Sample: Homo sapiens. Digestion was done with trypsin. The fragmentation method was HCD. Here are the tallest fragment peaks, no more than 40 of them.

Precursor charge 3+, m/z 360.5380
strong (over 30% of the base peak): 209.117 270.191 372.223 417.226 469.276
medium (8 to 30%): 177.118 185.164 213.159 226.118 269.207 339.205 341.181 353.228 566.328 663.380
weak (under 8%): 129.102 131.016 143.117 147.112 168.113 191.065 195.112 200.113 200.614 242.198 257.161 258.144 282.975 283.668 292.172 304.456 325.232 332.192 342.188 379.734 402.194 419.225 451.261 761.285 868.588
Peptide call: RLM[+15.9949]PPPPQK, high
Molecular formula: C48H82N14O12S
Monoisotopic mass: 1078.5957 Da
Precursor mass error: -3.3 ppm
Share of listed intensity explained: 77%
Bonds covered: 6 of 8
Measured neutral mass: 1078.592 Da
Residues the ladder does not order: R1-L2, P7-Q8
Annotated peaks:
129.102: y1-H2O
147.112: y1
195.112: int. PP
200.113: b3-H2O++
209.117: b3++
226.118: int. PQ
242.198: a2
257.161: y2-H2O
258.144: y2-NH3
270.191: b2
283.668: y5++
332.192: y6++
339.205: prec-CH4SO+++
353.228: b3-CH4SO
372.223: y3
417.226: b3
469.276: y4
566.328: y5
663.380: y6